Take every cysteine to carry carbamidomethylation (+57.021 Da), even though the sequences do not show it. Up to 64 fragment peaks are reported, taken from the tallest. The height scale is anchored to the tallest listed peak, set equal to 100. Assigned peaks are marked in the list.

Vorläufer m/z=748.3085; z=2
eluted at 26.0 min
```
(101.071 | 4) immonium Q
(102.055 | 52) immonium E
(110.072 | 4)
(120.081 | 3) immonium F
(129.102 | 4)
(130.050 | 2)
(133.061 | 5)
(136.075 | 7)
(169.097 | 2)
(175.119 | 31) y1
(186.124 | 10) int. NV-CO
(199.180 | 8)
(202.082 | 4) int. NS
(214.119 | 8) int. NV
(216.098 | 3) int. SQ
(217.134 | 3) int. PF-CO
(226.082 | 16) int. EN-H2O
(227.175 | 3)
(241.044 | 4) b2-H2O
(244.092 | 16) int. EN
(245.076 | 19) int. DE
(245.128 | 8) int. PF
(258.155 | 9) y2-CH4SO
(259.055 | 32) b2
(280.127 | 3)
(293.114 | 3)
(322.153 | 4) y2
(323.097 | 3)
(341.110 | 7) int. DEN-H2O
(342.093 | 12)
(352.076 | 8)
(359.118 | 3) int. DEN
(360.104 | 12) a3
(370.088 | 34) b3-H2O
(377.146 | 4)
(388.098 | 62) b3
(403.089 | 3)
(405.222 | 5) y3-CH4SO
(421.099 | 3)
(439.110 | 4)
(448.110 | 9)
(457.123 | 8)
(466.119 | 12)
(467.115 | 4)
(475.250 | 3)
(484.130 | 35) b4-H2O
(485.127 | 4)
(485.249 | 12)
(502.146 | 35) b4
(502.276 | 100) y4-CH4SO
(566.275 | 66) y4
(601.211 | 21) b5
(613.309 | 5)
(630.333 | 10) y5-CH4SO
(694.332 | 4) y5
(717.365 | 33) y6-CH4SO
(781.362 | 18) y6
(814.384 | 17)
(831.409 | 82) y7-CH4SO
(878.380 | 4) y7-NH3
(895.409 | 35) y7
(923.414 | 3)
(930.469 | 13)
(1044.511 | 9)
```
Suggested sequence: [+27.9949]-DDENVNSQPFM[+15.9949]R
Chance of being right: 0.80
Could also be: n/a

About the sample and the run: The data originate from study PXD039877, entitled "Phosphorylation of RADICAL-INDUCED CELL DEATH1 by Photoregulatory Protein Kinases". The material is from Arabidopsis thaliana. Sample details: extract: TiO2 phosphopeptide enrichment. Digestion was done with trypsin. The spectra come from Q Exactive HF, and fragmentation was by HCD.